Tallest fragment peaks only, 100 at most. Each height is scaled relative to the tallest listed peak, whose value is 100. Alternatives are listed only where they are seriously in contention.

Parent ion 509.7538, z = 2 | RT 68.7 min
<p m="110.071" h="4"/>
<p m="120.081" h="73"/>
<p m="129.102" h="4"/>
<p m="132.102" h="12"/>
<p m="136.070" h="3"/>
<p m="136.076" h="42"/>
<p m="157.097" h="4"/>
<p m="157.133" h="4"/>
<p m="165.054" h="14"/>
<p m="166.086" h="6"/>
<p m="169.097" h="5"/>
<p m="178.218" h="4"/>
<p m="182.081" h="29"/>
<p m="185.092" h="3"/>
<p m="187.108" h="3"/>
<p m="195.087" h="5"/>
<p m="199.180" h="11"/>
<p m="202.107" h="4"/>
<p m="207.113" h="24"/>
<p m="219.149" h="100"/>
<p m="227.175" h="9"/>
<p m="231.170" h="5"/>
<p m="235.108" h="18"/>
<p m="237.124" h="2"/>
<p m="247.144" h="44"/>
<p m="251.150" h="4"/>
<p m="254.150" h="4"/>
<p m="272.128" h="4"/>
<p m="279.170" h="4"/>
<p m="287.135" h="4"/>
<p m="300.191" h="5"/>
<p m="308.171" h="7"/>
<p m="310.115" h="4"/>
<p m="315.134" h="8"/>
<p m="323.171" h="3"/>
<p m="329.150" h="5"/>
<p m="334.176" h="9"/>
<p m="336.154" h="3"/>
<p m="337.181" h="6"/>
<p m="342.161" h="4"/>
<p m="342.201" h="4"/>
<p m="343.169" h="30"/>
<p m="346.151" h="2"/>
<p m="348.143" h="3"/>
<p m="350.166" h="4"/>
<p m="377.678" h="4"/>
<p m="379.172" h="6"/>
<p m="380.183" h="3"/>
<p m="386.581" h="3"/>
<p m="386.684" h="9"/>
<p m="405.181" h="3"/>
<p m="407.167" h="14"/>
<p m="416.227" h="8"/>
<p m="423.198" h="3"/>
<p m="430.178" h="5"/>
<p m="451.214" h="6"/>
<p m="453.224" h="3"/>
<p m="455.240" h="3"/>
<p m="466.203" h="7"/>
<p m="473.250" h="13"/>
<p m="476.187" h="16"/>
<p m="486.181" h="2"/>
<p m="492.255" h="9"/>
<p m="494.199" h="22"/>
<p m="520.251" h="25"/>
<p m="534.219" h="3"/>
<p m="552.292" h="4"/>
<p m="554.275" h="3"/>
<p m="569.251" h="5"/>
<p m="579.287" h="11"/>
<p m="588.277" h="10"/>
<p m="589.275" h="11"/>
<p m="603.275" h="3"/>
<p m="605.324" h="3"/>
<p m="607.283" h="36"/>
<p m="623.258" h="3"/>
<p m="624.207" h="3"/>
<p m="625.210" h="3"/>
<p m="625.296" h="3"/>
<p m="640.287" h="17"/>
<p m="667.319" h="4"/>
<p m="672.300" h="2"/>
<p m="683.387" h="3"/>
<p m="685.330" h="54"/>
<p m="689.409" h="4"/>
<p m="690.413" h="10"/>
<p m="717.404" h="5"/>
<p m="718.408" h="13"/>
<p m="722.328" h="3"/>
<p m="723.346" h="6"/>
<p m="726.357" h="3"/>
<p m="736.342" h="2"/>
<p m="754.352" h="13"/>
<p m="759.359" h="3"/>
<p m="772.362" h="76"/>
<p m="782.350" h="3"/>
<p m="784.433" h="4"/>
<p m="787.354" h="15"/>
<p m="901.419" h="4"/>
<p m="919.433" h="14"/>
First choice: VFSPDGHLF
Estimated confidence: secure
Modified residues: none
Monoisotopic mass: 1017.4920 Da
Precursor error: +1.0 ppm
Matched intensity: 56%
Cleavages seen: 8 of 8
Stretches of unproven order: none
Annotated peaks: 110.07 imm(H), 120.08 imm(F), 157.10 internal-SP-CO, 166.09 y1, 185.09 internal-SP, 195.09 internal-GH, 207.11 internal-FS-CO, 219.15 a2, 235.11 internal-FS, 247.14 b2, 251.15 internal-HL, 279.17 y2, 308.17 internal-GHL, 310.12 internal-DGH, 334.18 b3, 343.17 y6 2+, 377.68 y7-H2O 2+, 386.68 y7 2+, 407.17 internal-PDGH, 416.23 y3, 423.20 internal-DGHL, 451.21 y8-H2O 2+, 455.24 y4-H2O, 473.25 y4, 520.25 internal-PDGHL, 588.28 y5, 603.28 b6, 667.32 y6-H2O, 685.33 y6, 722.33 b7-H2O, 754.35 y7-H2O, 772.36 y7, 901.42 y8-H2O, 919.43 y8

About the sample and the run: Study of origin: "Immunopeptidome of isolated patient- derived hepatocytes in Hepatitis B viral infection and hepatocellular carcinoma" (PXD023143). The sample comes from Homo sapiens. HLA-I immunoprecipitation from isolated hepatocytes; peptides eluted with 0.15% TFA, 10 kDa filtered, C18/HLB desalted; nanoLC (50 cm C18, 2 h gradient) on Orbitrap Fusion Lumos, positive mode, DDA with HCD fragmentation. The sample: extract: HLA-I bound peptides (immunoprecipitation). The workflow contained no protease digestion step. Instrument used: Orbitrap Fusion Lumos. Fragmentation used: HCD.